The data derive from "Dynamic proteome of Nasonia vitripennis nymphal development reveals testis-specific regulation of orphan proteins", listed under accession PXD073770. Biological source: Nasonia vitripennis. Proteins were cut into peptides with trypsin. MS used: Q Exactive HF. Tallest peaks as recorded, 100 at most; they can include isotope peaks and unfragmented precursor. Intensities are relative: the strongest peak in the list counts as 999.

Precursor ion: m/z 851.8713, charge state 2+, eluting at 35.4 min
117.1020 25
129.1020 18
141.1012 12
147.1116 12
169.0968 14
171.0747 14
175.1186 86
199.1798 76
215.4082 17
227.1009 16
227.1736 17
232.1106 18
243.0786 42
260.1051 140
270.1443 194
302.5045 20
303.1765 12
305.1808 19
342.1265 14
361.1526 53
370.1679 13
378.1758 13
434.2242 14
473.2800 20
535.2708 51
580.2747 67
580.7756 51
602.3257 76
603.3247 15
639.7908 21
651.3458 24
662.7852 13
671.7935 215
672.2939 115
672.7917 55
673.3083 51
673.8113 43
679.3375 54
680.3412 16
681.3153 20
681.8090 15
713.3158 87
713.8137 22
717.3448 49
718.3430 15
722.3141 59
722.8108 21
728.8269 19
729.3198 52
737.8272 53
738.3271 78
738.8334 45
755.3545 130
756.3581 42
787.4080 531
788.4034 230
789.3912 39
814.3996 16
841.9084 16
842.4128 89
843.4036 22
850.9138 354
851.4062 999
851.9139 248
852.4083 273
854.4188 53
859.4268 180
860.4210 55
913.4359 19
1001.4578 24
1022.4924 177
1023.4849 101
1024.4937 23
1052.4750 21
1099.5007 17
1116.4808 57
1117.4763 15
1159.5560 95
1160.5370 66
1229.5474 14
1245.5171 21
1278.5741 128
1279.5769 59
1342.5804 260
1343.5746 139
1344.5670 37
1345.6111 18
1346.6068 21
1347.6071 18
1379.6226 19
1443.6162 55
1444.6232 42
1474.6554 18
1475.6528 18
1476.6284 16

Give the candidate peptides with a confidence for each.
VC[Carbamidomethyl]TPEDM[Oxidation]VGYTESAK
Chance of being right: 99%

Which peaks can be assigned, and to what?
129.1020 y1-H2O, 147.1116 y1, 232.1106 a2, 260.1051 b2, 305.1808 y3, 342.1265 PED internal, 361.1526 b3, 378.1758 y7²⁺, 434.2242 y4, 535.2708 y5, 639.7908 y12-CH4SO²⁺, 662.7852 y12-H2O²⁺, 671.7935 y12²⁺, 672.2939 y12²⁺ M+1, 672.7917 y12²⁺ M+2, 681.3153 y6-NH3, 713.3158 y13-H2O²⁺, 713.8137 y13-H2O²⁺ M+1, 722.3141 y13²⁺, 722.8108 y13²⁺ M+1, 738.3271 y7-NH3, 755.3545 y7, 756.3581 y7 M+1, 854.4188 y8, 1001.4578 y9, 1116.4808 y10, 1117.4763 y10 M+1, 1245.5171 y11, 1278.5741 y12-CH4SO, 1279.5769 y12-CH4SO M+1, 1342.5804 y12, 1343.5746 y12 M+1, 1344.5670 y12 M+2, 1379.6226 y13-CH4SO, 1443.6162 y13, 1444.6232 y13 M+1
Likely interfering peptide: LIEGEHYAADEVAQR/2 at m/z 850.91, with 175.1186 y1, 227.1736 b2, 303.1765 y2, 473.2800 y4, 602.3257 y5, 679.3375 b6, 717.3448 y6, 859.4268 y8, 913.4359 b8, 1022.4924 y9, 1099.5007 b10, 1345.6111 y12, 1474.6554 y13